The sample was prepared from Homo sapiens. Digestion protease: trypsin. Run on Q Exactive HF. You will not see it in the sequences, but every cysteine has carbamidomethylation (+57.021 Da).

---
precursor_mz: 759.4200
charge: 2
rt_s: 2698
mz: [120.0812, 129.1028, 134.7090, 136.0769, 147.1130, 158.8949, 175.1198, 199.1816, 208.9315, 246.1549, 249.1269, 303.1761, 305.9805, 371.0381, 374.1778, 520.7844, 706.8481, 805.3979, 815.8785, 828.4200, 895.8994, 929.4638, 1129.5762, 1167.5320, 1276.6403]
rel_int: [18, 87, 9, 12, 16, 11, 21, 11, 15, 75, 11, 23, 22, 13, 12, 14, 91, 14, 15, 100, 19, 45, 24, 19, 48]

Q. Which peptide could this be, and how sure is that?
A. KLFSLTPAEVEQR 0.99

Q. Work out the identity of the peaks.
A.
* 120.0812 = Imm-F
* 175.1198 = y1
* 303.1761 = y2
* 828.4200 = y7
* 929.4638 = y8
* 1129.5762 = y10
* 1276.6403 = y11

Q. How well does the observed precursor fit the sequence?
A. Error in ppm: +0.3 (calculated m/z 759.4197).

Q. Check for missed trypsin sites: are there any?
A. After K1; 1 in total.